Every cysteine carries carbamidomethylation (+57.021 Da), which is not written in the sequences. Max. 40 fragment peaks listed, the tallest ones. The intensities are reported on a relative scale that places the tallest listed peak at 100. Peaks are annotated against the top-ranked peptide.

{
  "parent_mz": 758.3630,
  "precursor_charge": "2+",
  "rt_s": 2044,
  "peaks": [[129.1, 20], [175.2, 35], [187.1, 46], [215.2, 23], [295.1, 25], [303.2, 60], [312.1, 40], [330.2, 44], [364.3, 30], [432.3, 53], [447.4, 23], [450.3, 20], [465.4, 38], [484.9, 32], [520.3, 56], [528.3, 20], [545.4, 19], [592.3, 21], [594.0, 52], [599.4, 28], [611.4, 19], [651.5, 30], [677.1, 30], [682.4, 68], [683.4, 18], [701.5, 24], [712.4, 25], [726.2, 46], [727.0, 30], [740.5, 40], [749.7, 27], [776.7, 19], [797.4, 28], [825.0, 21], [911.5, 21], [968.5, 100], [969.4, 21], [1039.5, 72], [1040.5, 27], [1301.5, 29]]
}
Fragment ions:
mz,ion
175.2,y1 +R
303.2,y3 +AG
432.3,y4 +E
545.4,y5 +L
682.4,y6 +H
797.4,y7 +D
911.5,y8 +N
968.5,y9 +G
484.9,y9^2
1039.5,y10 +A
594.0,y11^2 +F
1301.5,y12 +D
651.5,y12^2
215.2,b2 +IT
330.2,b3 +D
528.3,y5-17
447.4,y8-18^2
312.1,b3-18
187.1,a2
520.3,y10^2 or a5
749.7,precursor-18^2
683.4,y6 iso1
969.4,y9 iso1
1040.5,y10 iso1
Proposed peptide: ITDFAGNDHLEAGR (99%)
Mods: none
Mass error: +0.1 ppm
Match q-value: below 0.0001
Protein: Glutamine--fructose-6-phosphate aminotransferase [isomerizing] (glmS, O68956)
Measured neutral mass: 1514.711 Da
Order not fixed by the main ion series: I1-T2, A12-G13

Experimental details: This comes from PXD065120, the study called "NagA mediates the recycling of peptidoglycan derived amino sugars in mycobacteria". The sample derives from Mycolicibacterium smegmatis. Conditions of this sample: material: whole cells; medium: Middlebrook 7H9; time: mid-exponential phase (OD600 0.8); genotype: wild type. Proteolysis: trypsin. The instrument was Orbitrap Fusion. Fragment tolerance: 0.5 m/z.